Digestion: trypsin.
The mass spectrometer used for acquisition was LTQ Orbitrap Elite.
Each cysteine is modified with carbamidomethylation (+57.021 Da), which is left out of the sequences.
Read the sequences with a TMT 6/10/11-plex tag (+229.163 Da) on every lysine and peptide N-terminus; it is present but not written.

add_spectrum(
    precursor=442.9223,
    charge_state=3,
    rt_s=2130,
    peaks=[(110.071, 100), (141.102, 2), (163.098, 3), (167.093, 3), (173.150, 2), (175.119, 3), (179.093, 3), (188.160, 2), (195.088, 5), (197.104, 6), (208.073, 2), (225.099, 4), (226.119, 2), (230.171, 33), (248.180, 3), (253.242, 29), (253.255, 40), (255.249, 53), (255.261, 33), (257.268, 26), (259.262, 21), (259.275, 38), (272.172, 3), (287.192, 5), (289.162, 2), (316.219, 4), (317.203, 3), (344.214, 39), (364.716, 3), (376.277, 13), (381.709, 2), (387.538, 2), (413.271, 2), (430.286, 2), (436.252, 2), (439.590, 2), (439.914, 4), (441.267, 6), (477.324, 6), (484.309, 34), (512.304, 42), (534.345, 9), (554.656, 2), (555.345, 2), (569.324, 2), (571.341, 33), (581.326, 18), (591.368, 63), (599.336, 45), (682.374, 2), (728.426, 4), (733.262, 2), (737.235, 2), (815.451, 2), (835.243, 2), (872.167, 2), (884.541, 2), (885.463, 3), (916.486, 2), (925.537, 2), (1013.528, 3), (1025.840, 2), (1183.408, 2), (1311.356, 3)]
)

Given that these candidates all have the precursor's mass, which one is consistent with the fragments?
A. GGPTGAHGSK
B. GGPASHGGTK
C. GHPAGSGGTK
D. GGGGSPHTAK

GGPASHGGTK (B). Matched b and y ions per candidate: 7 for A, 12 for B, 5 for C and 3 for D.

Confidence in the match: 0.99
Labelled peaks:
* 110.07 = H immonium
* 167.09 = int HG-CO
* 195.09 = int HG
* 197.10 = int SH-CO
* 225.10 = int SH
* 226.12 = int GPA
* 230.17 = cleaved tag
* 287.19 = b1
* 316.22 = a2
* 344.21 = b2
* 364.72 = y5^2+
* 376.28 = y1
* 413.27 = a3
* 441.27 = b3
* 477.32 = y2
* 484.31 = a4
* 512.30 = b4
* 534.35 = y3
* 571.34 = a5
* 581.33 = b5-H2O
* 591.37 = y4
* 599.34 = b5
* 728.43 = y5
* 815.45 = y6